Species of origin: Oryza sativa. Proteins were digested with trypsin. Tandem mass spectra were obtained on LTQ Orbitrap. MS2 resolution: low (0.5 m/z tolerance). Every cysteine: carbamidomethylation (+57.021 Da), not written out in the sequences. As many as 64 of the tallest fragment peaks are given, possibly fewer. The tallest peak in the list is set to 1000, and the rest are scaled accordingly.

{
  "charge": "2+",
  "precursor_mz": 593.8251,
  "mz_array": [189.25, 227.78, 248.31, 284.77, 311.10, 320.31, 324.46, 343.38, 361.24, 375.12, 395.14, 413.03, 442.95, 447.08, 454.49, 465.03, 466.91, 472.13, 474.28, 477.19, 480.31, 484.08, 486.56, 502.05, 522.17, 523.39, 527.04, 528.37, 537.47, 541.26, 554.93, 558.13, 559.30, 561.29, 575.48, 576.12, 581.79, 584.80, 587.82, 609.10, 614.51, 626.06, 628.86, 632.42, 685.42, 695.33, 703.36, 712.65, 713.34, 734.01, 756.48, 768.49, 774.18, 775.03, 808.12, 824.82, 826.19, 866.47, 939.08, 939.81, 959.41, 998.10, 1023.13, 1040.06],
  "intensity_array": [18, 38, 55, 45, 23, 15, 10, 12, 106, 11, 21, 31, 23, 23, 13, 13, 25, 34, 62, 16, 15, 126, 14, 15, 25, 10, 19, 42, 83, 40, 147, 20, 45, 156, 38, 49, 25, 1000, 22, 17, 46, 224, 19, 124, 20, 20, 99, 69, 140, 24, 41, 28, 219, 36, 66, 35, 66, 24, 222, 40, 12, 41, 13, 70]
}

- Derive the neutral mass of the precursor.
  First m/z − 1.00728, then × 2: 1185.636 Da.

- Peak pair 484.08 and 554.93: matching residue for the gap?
  The residue matching the gap of 70.85 is alanine (A), residue mass 71.04.

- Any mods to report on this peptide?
  Yes: acetylation on the N-terminus.

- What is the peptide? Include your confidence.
  (ac)-AGGGQAAASLLTK (prob. 0.99)

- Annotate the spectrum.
  361.24: y3+ +LTK, 474.28: y4+ +L, 561.29: y5+ +S, 632.42: y6+ +A, 703.36: y7+ +A, 774.18: y8+ +A, 537.47: y12++, 227.78: b3+ +(ac)-AGG, 413.03: b5+ +GQ, 484.08: b6+ +A, 554.93: b7+ +A, 626.06: b8+ +A, 713.34: b9+ +S, 826.19: b10+ +L, 939.08: b11+ +L, 756.48: y8-H2O+, 395.14: b5-H2O+, 808.12: b10-H2O+, 584.80: precursor-H2O++, 775.03: y8+ iso1

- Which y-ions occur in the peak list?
  y3, y4, y5, y6, y7, y8 and y12.

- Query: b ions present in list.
  b3, b5, b6, b7, b8, b9, b10 and b11.